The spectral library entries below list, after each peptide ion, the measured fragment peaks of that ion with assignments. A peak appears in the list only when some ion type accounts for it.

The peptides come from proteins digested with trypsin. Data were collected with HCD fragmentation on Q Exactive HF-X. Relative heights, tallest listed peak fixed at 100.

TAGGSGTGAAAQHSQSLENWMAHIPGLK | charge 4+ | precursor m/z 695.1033
145.099/100 a2
173.095/58 b2
414.277/58 y4
159.094/15 imm W
735.464/14 y7
101.073/13 imm Q
147.115/13 y1
866.503/12 y8
129.104/11 y1-H2O
230.117/11 b3
749.388/10 y21+++
869.112/10 y26+++
110.073/8 imm H
664.425/8 y6
1024.526/8 y18++ 13C
1123.585/7 y21++
527.364/7 y5
287.140/7 b4
802.078/7 y23+++
924.480/7 y16++
322.191/7 internal AHI
988.508/7 y17++
212.106/6 b3-H2O
130.088/6 y1-NH3
271.144/6 internal AAQ
855.952/5 y15++
1166.640/5 y10
1059.548/5 y19++
1024.030/5 y18++
329.187/5 internal QSL
202.086/5 internal GGS
1052.586/4 y9
216.102/4 internal GTG
Certainty: near certain

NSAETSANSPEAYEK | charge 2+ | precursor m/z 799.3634
202.085/100 b2
1196.561/72 y11
1095.511/58 y10
273.123/56 b3
736.362/56 y6
937.435/40 y8
1008.480/38 y9
1325.605/36 y12
823.396/35 y7
402.167/29 b4
174.090/28 a2
255.112/25 b3-H2O
439.228/24 y3
256.096/18 b3-NH3
276.160/17 y2
510.264/16 y4
1396.636/15 y13
201.090/14 internal AE
258.149/12 y2-H2O
147.115/12 y1
485.204/11 b5-H2O
503.219/11 b5
245.128/11 a3
129.104/10 y1-H2O
288.123/10 internal SAE
302.140/9 internal AET
572.239/9 b6-H2O
590.252/9 b6
384.155/8 b4-H2O
862.363/8 b9
385.140/8 b4-NH3
374.172/8 a4
159.078/7 internal SA
184.075/7 b2-H2O
1307.588/7 y12-H2O
661.288/7 b7
1078.477/6 y10-NH3
389.173/6 internal SAET
643.280/6 b7-H2O
231.101/6 internal ET
920.420/6 y8-NH3
461.207/5 internal PEAY
790.354/5 precursor-H2O++
173.094/4 internal AE-CO
Certainty: near certain

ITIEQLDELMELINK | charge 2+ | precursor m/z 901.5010
215.142/100 b2
261.159/96 y2
310.217/82 b3-H2O
1104.572/73 y9
187.147/56 a2
1217.660/56 y10
374.244/47 y3
747.416/43 y6
197.131/42 b2-H2O
487.330/41 y4
371.197/39 internal IEQ
243.137/37 internal IE
1474.762/36 y12
1345.723/35 y11
616.380/33 y5
457.272/29 b4
585.331/27 b5
860.506/24 y7
344.185/21 internal TIE
567.322/19 b5-H2O
989.555/19 y8
258.112/18 internal EQ
147.114/18 y1
1328.684/15 y11-NH3
129.104/15 y1-H2O
244.133/13 y2-NH3
240.100/13 internal EQ-H2O
429.276/12 a4
924.470/11 b8-H2O
472.243/11 internal TIEQ
664.352/11 y11-H2O++
374.180/10 internal ELM
486.227/9 internal EQLD
439.260/9 b4-H2O
101.072/9 imm Q
358.165/9 internal LDE
698.416/9 b6
245.079/8 internal DE
680.408/8 b6-H2O
1456.748/8 y12-H2O
242.153/8 internal QL
328.228/7 b3
326.176/7 internal TIE-H2O
484.283/6 internal IEQL
487.264/6 internal LMEL
1327.713/5 y11-H2O
353.187/5 internal IEQ-H2O
Certainty: near certain

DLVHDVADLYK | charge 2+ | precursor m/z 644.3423
480.750/100 y8++
229.122/66 b2
136.078/58 imm Y
147.115/55 y1
201.126/55 a2
110.073/55 imm H
960.492/51 y8
823.432/46 y7
865.417/41 b8
310.181/35 y2
129.104/32 y1-H2O
130.088/28 y1-NH3
530.285/25 y9++
185.168/25 internal LV-CO
423.266/23 y3
978.505/21 b9
580.282/19 b5
213.163/17 internal LV
237.138/16 internal VH
708.405/16 y6
465.252/15 b4
679.351/14 b6
253.097/14 internal HD
609.332/12 y5
750.388/11 b7
1059.559/10 y9
352.167/10 internal VHD
209.143/9 internal VH-CO
249.163/6 internal LY-CO
437.261/5 a4
586.829/5 y10++
292.170/5 y2-H2O
328.191/4 b3
401.172/4 internal DVAD
635.337/4 precursor-H2O++
950.503/4 a9
286.142/3 internal DVA
423.205/3 internal HDVA
277.156/2 internal LY
1041.547/2 y9-H2O
538.292/2 y4
Certainty: near certain